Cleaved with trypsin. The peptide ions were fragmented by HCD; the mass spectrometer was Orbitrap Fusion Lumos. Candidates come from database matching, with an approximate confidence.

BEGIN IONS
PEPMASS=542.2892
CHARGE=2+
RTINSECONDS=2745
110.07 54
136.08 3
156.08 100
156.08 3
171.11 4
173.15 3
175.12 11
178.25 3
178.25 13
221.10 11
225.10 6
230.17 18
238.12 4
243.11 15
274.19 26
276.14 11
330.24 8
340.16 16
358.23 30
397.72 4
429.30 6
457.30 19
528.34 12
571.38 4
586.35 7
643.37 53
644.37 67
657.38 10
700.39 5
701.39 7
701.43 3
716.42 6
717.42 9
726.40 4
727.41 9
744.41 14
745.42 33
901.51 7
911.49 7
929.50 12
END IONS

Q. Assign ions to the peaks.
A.
110.07: imm H
156.08: y1
171.11: internal VA
225.10: y2-H2O
230.17: cleaved tag
243.11: y2
330.24: a1
340.16: y3
358.23: b1
429.30: a2
457.30: b2
528.34: b3
643.37: b4
716.42: a5
726.40: b5-H2O
744.41: b5

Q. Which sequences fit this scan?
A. [+229.1629]-QVADTPSH
Reliability: 99%
Also possible: none in contention

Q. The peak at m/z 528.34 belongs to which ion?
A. Ion: b3. m/z: 528.34. Corresponds to the first 3 residues (QVA), charge 1+.

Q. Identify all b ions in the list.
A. b1, b2, b3, b4 and b5.

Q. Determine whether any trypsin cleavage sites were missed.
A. The peptide contains none.

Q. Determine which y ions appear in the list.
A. y1, y2 and y3.